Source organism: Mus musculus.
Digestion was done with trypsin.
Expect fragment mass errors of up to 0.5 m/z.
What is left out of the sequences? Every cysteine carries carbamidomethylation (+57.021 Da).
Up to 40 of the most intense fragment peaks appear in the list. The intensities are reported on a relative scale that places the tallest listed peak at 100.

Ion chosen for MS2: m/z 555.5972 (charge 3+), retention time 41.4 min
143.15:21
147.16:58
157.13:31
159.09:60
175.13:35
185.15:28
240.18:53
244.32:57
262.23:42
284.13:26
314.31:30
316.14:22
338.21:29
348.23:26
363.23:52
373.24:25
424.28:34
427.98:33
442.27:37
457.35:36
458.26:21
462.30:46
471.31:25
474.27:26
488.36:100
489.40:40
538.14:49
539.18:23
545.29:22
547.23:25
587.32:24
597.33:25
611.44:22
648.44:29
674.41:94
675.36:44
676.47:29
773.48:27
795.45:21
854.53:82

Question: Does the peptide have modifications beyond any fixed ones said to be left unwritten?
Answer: No, nothing to report.

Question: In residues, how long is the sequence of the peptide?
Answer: A total of 16 residues.

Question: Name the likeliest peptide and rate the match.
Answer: FAEDSAEAAVSVPESR
Assignment confidence: secure
Also possible: -

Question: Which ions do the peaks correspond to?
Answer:
- y4, 488.36
- y6, 674.41
- y6 isotope, 675.36
- y2, 262.23
- y4 isotope, 489.40
- y1, 175.13
- y1-H2O, 157.13
- y7, 773.48
- b3, 348.23
- y3-H2O, 373.24
- y4-NH3, 471.31
- y5, 587.32

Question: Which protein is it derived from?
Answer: UPF0688 protein C1orf174 homolog (Q80WR5), residues 96 to 111 (other genes whose proteins hold it: 1).

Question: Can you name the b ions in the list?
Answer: b3.

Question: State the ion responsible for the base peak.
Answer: The signal at m/z 488.36 corresponds to y4, namely the last 4 residues (PESR), charge 1+.